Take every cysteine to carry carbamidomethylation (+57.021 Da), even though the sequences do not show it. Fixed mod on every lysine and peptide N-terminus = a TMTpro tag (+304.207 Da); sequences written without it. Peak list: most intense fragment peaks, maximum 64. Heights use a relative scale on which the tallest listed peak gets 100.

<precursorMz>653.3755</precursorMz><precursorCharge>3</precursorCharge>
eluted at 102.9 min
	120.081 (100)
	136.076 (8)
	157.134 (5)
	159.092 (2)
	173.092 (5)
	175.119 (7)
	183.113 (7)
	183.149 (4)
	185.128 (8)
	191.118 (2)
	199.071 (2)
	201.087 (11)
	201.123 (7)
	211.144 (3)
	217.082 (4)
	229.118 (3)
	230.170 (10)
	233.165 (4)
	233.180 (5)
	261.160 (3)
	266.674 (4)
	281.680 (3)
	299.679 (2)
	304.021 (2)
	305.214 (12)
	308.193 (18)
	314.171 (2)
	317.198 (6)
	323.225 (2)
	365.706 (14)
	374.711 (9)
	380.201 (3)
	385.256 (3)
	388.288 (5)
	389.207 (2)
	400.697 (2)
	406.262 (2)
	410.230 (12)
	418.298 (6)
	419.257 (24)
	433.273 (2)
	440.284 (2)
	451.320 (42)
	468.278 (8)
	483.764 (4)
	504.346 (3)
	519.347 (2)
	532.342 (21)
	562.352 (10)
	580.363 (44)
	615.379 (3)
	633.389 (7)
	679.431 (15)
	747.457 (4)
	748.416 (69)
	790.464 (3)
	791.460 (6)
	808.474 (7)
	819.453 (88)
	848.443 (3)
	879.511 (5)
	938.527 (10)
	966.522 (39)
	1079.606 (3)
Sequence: NLTDAFLAEVEK
Confidence: confident, 99%
Modified residues: only the fixed ones
Formula: C76[13C]14H146N16[15N]4O27
Monoisotopic mass: 1957.1017 Da
Precursor error: +1.5 ppm
Intensity explained: 77%
Fragment matches:
451.320 y1
580.363 y2
679.431 y3
808.474 y4
879.511 y5
419.257 b1
532.342 b2
633.389 b3
748.416 b4
819.453 b5
966.522 b6
1079.606 b7
562.352 y2-H2O
281.680 y2-H2O++
790.464 y4-H2O
615.379 b3-H2O
504.346 a2
791.460 a5
938.527 a6
157.134 int. LA-CO
173.092 int. AE-CO
185.128 int. LA
199.071 int. TD-H2O
201.087 int. AE
201.123 int. EV-CO
217.082 int. TD
229.118 int. EV
233.165 int. FL-CO
261.160 int. FL
314.171 int. LAE
120.081 imm. F
305.214 cleaved tag

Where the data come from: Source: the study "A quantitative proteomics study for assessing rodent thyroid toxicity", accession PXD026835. Source organism: Rattus norvegicus. Tissue lysed in RIPA buffer with inhibitors; SP3 digestion with trypsin; TMTpro 16-plex labelling; two fractions; nano-LC (UltiMate 3000, NanoMate ESI) on Q Exactive HF, top-15 data-dependent acquisition. Experimental condition: strain: Wistar (RjHan:WI), male; material: liver; fraction: 2. Enzymatic digestion was performed using trypsin. Fragmentation: HCD; instrument: Q Exactive HF.